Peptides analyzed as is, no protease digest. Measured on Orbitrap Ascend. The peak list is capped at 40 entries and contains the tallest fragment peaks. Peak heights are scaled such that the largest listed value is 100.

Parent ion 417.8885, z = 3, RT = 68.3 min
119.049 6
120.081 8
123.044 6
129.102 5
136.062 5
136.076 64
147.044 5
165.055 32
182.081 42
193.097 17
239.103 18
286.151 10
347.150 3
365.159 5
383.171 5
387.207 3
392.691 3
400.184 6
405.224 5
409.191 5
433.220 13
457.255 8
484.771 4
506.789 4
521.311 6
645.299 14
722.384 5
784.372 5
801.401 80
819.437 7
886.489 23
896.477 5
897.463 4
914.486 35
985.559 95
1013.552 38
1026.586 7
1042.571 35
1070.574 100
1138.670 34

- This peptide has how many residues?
  Residues: 10.

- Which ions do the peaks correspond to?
  b9: 1070.57
a8: 985.56
b6: 801.40
Imm-Y: 136.08
y1: 182.08
b8: 1013.55
b7: 914.49
a7: 886.49
y2: 239.10
b5: 645.30
b3: 433.22
b2: 286.15
Imm-F: 120.08
y7: 819.44
b6-NH3: 784.37
y6: 722.38
b7-H2O: 896.48
a3: 405.22
b7-NH3: 897.46
b6-NH3^2+: 392.69

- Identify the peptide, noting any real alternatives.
  REFPDRLVGY
Certainty: 99%

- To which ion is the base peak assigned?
  The peak at m/z 1070.574 comes from b9, that is, the first 9 residues (REFPDRLVG), charge 1+.

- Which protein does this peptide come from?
  Exostosin-2 (EXT2, Q93063), residues 557 to 566.